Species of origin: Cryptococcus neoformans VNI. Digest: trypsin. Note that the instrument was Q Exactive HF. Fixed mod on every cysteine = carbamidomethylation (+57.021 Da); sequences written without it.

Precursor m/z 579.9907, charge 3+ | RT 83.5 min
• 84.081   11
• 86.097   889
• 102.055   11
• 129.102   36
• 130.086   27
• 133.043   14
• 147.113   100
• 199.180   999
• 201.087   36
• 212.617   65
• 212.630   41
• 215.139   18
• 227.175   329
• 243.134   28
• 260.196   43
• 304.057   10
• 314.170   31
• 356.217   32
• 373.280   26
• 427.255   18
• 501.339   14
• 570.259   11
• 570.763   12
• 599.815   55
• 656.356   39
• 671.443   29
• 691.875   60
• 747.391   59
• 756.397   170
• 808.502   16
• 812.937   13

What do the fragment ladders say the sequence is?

Precursor neutral mass is 1736.950 Da (m/z 579.9907, charge state 3+).

Beginning at water plus a proton (19.018), read the y ions from the C-terminus:
y1 147.113: +128.095 = K
y2 260.196: +113.083 = L/I
y3 373.280: +113.084 = L/I
y4 501.339: +128.059 = Q
y6 671.443: +170.104 = a gap (could be A + V, or G + L/I, in either order)
y7 808.502: +137.059 = H
Step from the final y ion to the whole peptide (MH+): 929.46 = a gap that this step does not resolve

Here is the b series, read from the N-terminus and starting from a proton (1.007):
b2 227.175: +226.168 = perhaps L/I + L/I
b3 356.217: +129.042 = E
b4 427.255: +71.038 = A

Across the two ladders, b 427.255 to the complement of y 808.502: 503.21 = a gap that this step does not resolve

That gives [gap 226.168]EA[gap 503.21]H[gap 170.104]QLLK; these steps do not settle the rest. Read L as L or I.

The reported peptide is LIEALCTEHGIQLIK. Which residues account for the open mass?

- LI: calculated 226.168, observed 226.168
- LC[Carbamidomethyl]TE: calculated 503.205, observed 503.21
- GI: calculated 170.106, observed 170.104
Total: 1736.949 Da calculated, 1736.950 Da from the precursor.

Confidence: confident, 99%
What each peak is:
  84.08 Imm-K-NH3
  86.10 Imm-L/I
  102.06 Imm-E
  129.10 y1-H2O
  130.09 y1-NH3
  133.04 Imm-C(cam)
  147.11 y1
  199.18 a2
  201.09 internal EA
  215.14 internal IE-CO
  227.18 b2
  243.13 internal IE
  260.20 y2
  314.17 internal IEA
  356.22 b3
  373.28 y3
  427.26 b4
  501.34 y4
  599.82 y10^2
  656.36 y11^2
  671.44 y6
  691.88 y12^2
  747.39 y13-H2O^2
  756.40 y13^2
  808.50 y7
  812.94 y14^2